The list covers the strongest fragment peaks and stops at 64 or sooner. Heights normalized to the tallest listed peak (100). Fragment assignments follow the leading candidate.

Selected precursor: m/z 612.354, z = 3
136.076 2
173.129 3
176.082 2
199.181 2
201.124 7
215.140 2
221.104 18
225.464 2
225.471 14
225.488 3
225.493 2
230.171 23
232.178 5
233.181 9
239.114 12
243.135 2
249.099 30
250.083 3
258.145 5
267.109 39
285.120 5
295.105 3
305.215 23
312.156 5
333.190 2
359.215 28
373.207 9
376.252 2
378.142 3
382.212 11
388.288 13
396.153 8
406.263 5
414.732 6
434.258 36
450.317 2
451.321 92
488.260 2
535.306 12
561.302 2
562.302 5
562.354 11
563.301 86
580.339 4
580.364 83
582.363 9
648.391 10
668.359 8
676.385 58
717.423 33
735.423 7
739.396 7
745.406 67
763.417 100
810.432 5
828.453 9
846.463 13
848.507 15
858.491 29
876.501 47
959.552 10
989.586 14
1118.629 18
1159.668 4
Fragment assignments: y1 +K[+304.2071] = 451.321; y2 +E = 580.364; y3 +H = 717.423; y3++ = 359.215; y4 +E = 846.463; y5 +L = 959.552; y7 +SL = 1159.668; y7++ = 580.339; b1 +[+304.2071]-E = 434.258; b2 +E = 563.301; b3 +I = 676.385; b4 +S = 763.417; b5 +L = 876.501; b6 +L = 989.586; b7 +E = 1118.629; y2-H2O = 562.354; y4-H2O = 828.453; y4-H2O++ = 414.732; b4-H2O = 745.406; b5-H2O = 858.491; a1 = 406.263; a2 = 535.306; a3 = 648.391; a4 = 735.423; a5 = 848.507; internal-IS-CO = 173.129; internal-IS = 201.124; internal-EI-CO = 215.140; internal-EH-CO = 239.114; internal-EI = 243.135; internal-EH-H2O = 249.099; internal-EH = 267.109; internal-EHE-H2O = 378.142; internal-EHE = 396.153; tag ion = 305.215
Call: [+304.2071]-EEISLLEHEK[+304.2071] (prob. 0.99)
PTMs: a TMTpro tag on the N-terminus and a TMTpro tag on K10 | Molecular formula: C69[13C]14H137N15[15N]4O26 | Calculated mass: 1834.0333 Da | Cleavages seen: 9 of 9 | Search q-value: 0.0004 | Source protein: Coiled-coil domain containing 136 (Ccdc136, D4AAR7) | Protein's organism: Rattus norvegicus | Observed mass: 1834.040 Da | Residues whose order the peaks leave open: none

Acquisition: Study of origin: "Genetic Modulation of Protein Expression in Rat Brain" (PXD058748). Taxon: Rattus norvegicus. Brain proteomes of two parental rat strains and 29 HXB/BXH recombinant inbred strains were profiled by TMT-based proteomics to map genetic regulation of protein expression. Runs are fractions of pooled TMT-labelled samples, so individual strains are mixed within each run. Sample details: material: whole brain. Protein cleavage by trypsin. Measured on Orbitrap Fusion (HCD).